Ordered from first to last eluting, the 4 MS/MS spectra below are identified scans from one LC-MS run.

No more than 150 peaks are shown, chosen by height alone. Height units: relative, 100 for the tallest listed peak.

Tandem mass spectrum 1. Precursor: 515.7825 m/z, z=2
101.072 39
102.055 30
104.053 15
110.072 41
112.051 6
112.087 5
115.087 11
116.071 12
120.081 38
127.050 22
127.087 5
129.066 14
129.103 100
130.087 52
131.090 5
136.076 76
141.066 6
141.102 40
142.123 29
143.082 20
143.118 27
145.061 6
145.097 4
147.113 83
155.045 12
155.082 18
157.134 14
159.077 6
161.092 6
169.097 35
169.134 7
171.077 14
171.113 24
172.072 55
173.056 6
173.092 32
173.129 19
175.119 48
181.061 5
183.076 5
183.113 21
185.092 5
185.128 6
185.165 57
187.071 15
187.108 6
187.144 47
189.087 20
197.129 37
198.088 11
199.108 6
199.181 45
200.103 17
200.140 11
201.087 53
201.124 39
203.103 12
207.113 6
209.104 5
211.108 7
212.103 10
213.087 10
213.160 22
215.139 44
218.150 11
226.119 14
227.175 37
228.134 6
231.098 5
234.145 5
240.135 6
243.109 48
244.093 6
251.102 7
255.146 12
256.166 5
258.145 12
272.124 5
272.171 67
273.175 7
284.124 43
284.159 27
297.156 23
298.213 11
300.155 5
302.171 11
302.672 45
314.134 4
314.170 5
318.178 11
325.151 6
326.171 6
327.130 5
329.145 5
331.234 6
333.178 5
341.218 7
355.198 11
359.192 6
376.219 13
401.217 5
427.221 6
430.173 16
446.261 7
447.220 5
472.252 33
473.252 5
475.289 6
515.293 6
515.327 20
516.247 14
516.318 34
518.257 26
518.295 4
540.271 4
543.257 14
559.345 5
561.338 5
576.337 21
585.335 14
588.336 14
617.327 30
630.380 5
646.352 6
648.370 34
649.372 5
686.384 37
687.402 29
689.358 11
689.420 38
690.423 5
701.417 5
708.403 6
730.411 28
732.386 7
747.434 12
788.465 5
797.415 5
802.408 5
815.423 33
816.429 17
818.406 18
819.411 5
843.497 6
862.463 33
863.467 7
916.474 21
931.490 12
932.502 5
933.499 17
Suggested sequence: ITETIAEPR picked at isotope +1
Assignment confidence: 99%
Modifications: none
Matched intensity: 18%
Precursor neutral mass: 1029.550 Da (M+1 peak)
What each peak is:
102.055 Imm-E
112.087 Imm-R-NH3
175.119 y1
187.144 a2
197.129 b2-H2O
215.139 b2
255.146 y2-NH3
272.171 y2
273.175 y2 isotope
326.171 b3-H2O
401.217 y3
427.221 b4-H2O
472.252 y4
473.252 y4 isotope
585.335 y5
686.384 y6
797.415 y7-H2O
815.423 y7
816.429 y7 isotope
916.474 y8

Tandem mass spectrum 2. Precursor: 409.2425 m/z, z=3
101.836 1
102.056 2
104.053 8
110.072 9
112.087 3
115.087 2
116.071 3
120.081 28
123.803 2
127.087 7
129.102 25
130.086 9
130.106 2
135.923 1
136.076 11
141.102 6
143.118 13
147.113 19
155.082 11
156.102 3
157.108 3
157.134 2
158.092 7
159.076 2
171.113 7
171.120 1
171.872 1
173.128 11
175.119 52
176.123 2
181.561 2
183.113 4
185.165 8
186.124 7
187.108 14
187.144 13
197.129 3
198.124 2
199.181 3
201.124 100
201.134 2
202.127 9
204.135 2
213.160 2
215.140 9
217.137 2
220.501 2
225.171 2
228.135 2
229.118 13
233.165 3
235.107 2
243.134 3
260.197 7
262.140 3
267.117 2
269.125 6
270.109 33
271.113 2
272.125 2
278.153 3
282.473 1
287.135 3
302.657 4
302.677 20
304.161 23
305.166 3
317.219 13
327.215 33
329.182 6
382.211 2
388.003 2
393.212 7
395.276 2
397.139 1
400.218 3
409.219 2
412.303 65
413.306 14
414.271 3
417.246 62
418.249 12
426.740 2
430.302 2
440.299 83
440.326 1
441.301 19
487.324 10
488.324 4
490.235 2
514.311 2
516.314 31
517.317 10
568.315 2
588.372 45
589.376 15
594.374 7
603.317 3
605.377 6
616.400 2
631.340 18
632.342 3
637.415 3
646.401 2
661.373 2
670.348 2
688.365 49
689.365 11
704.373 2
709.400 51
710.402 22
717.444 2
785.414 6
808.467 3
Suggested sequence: RLGLPGDVIER picked at isotope +1
Assignment confidence: 99%
Modifications: none
Matched intensity: 58%
Precursor neutral mass: 1224.706 Da (M+1 peak)
What each peak is:
102.056 Imm-E
112.087 Imm-R-NH3
127.087 b2-NH3 2+
143.118 internal LG-CO
155.082 internal PG
157.108 y1-H2O
158.092 y1-NH3
171.113 internal LG
175.119 y1
176.123 y1 isotope
185.165 internal VI-CO
213.160 internal VI
215.140 internal IE-CO
243.134 internal IE
270.109 internal PGD
271.113 internal PGD isotope
272.125 internal GDV
287.135 y2-NH3
304.161 y2
305.166 y2 isotope
327.215 b3
393.212 y7 2+
400.218 y3-NH3
412.303 a4
413.306 a4 isotope
417.246 y3
418.249 y3 isotope
440.299 b4
441.301 b4 isotope
516.314 y4
517.317 y4 isotope
594.374 b6
631.340 y5
632.342 y5 isotope
670.348 y6-H2O
688.365 y6
689.365 y6 isotope
709.400 b7
710.402 b7 isotope
785.414 y7
808.467 b8

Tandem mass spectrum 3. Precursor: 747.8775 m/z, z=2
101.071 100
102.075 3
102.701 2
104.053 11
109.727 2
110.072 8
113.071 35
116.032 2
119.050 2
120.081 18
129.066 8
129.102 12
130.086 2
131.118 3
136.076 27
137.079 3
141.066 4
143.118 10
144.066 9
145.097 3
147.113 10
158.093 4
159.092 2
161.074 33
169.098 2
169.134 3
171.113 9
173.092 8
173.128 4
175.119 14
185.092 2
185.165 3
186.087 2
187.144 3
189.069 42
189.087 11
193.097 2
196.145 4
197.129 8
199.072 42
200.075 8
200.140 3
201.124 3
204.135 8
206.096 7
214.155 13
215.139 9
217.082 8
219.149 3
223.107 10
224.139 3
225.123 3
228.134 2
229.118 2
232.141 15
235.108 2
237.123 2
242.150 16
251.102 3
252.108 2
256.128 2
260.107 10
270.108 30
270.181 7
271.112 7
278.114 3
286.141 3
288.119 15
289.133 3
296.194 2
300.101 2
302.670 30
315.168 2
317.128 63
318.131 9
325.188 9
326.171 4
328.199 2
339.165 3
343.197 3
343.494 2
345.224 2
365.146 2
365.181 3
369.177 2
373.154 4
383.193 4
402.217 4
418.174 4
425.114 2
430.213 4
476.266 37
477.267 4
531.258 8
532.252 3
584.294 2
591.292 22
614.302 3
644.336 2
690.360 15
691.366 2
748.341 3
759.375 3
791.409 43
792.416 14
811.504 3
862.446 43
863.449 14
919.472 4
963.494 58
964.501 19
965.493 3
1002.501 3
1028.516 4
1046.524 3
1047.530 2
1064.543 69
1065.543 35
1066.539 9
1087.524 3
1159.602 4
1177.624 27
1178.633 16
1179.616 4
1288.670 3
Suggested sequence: GMQLTTATVDMLGR picked at isotope +1
Assignment confidence: 99%
Modifications: none
Matched intensity: 65%
Precursor neutral mass: 1493.740 Da (M+1 peak)
What each peak is:
101.071 Imm-Q
102.075 Imm-Q isotope
104.053 Imm-M
143.118 internal LG-CO
145.097 internal TA-CO
158.093 y1-NH3
161.074 a2
171.113 internal LG
173.092 internal TA
173.128 internal TV-CO
175.119 y1
187.144 internal LT-CO
189.069 b2
197.129 internal LT-H2O
201.124 internal TV
214.155 internal QL-CO
215.139 internal LT
232.141 y2
242.150 internal QL
260.107 internal MQ
289.133 a3
300.101 b3-NH3
317.128 b3
318.131 b3 isotope
325.188 internal QLT-H2O
328.199 y3-NH3
343.197 internal QLT
345.224 y3
402.217 a4
430.213 b4
476.266 y4
477.267 y4 isotope
531.258 b5
591.292 y5
614.302 b6-H2O
644.336 y12-H2O 2+
690.360 y6
691.366 y6 isotope
791.409 y7
792.416 y7 isotope
862.446 y8
863.449 y8 isotope
963.494 y9
964.501 y9 isotope
1046.524 y10-H2O
1047.530 y10-H2O isotope
1064.543 y10
1065.543 y10 isotope
1066.539 y10 2nd isotope
1177.624 y11
1178.633 y11 isotope

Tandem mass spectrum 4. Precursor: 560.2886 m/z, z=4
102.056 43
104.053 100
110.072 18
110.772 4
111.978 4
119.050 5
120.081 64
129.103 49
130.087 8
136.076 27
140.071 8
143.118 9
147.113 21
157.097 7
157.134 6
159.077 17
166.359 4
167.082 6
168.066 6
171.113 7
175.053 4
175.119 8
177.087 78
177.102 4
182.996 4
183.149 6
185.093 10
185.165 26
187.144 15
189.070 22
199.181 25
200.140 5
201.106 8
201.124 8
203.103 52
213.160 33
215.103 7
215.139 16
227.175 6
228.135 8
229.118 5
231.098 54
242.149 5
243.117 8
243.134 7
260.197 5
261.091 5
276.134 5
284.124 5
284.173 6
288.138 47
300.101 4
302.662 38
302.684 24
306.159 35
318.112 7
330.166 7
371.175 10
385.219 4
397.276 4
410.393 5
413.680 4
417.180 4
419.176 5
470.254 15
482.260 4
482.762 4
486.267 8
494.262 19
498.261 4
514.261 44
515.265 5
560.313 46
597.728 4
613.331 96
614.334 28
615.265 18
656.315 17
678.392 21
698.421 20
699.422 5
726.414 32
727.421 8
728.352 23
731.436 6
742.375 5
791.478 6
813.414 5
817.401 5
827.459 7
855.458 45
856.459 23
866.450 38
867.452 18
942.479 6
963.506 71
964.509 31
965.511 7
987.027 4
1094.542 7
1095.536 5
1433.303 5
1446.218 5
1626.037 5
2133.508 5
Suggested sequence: LRDEVIEMGVMPPIADWHK picked at isotope +2
Assignment confidence: 99%
Modifications: none
Matched intensity: 49%
Precursor neutral mass: 2237.125 Da (M+2 peak)
What each peak is:
102.056 Imm-E
104.053 Imm-M
110.072 Imm-H
129.103 y1-H2O
130.087 y1-NH3
147.113 y1
284.173 y2
288.138 internal MGV
300.101 internal EMG-H2O
318.112 internal EMG
385.219 b3
417.180 internal EMGV
419.176 internal MGVM
470.254 y3
482.260 y8 2+
482.762 y8 2+ isotope
486.267 a4
494.262 internal PPIAD
514.261 b4
515.265 b4 isotope
613.331 b5
614.334 b5 isotope
656.315 y5
698.421 a6
699.422 a6 isotope
726.414 b6
727.421 b6 isotope
827.459 a7
855.458 b7
856.459 b7 isotope
866.450 y7
867.452 y7 isotope
963.506 y8
964.509 y8 isotope
965.511 y8 2nd isotope
1094.542 y9
1095.536 y9 isotope

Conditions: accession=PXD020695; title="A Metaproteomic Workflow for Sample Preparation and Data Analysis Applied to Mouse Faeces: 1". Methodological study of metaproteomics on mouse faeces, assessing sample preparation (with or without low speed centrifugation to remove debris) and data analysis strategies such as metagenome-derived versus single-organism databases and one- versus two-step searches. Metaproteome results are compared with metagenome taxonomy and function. Sample conditions: organism: mouse gut metagenome; material: faeces. Peptides were produced with trypsin as the protease. Instrument used: Q Exactive HF. Fragmentation used: HCD.